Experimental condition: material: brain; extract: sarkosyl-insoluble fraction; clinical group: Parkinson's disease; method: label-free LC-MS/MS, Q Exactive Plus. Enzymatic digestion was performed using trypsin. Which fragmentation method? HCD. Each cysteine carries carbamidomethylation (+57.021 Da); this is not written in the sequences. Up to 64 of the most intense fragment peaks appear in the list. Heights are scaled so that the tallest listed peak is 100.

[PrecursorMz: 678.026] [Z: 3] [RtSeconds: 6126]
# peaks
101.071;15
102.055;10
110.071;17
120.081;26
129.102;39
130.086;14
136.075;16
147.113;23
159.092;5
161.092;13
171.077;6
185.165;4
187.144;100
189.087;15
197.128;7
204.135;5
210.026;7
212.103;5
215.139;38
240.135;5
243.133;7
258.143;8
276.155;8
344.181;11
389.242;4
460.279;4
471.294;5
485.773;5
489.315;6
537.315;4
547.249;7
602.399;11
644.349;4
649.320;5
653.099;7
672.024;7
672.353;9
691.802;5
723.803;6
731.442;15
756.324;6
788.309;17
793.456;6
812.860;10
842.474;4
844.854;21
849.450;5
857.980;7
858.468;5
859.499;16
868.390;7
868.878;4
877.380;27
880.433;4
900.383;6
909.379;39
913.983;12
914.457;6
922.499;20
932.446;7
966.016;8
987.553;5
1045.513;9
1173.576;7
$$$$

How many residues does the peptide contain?
Number of residues: 17.

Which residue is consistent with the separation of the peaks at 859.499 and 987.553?
Difference 128.054, in line with glutamine (Q) (residue mass 128.059).

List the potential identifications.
{"TSEEERISLQQELSRVK": "confident, 99%"}

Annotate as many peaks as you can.
y1 = 147.113, y4 = 489.315, y5 = 602.399, y6 = 731.442, y7 = 859.499, y8 = 987.553, y13^2+ = 793.456, y14^2+ = 857.980, y15^2+ = 922.499, y16^2+ = 966.016, y16^3+ = 644.349, b2 = 189.087, b9 = 1045.513, b10 = 1173.576, y1-H2O = 129.102, y1-NH3 = 130.086, y7-NH3 = 842.474, y8-NH3^2+ = 485.773, y15-NH3^2+ = 913.983, b2-H2O = 171.077, a2 = 161.092, prec-H2O^3+ = 672.024, prec-NH3^3+ = 672.353, imm(Q) = 101.071, imm(E) = 102.055